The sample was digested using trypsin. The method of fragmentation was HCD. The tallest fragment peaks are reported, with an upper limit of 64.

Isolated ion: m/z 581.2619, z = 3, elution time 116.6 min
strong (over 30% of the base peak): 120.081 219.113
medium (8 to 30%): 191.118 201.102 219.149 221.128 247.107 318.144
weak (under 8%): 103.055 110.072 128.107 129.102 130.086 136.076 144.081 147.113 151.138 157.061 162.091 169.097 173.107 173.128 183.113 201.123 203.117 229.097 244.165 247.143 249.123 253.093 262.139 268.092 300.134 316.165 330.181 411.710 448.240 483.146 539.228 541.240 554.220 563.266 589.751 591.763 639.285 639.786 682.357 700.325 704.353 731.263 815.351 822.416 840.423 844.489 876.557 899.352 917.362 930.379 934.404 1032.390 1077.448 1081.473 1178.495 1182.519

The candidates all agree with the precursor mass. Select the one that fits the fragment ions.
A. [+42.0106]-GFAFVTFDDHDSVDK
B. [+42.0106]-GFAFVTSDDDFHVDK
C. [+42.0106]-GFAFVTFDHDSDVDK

The answer is [+42.0106]-GFAFVTFDDHDSVDK, option A. Count the b and y ions that match: 14 for A, 9 for B and 12 for C.

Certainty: 0.99
Fragment assignments: Imm-H at 110.072; Imm-F at 120.081; y1-18 at 129.102; y1-17 at 130.086; y1 at 147.113; int. VT-28 at 173.128; int. VT-18 at 183.113; int. VT at 201.123; a2 at 219.113; int. FV-28 at 219.149; int. TF-28 at 221.128; b2-18 at 229.097; b2 at 247.107; int. FV at 247.143; int. TF at 249.123; int. DH at 253.093; y2 at 262.139; b3-18 at 300.134; b3 at 318.144; y4 at 448.240; int. DDHD at 483.146; y9^2 at 539.228; y5 at 563.266; y10^2 at 589.751; y11^2 at 639.285; y11^2 M+1 at 639.786; y6 at 700.325; y7 at 815.351; y8 at 930.379; y9 at 1077.448; y10 at 1178.495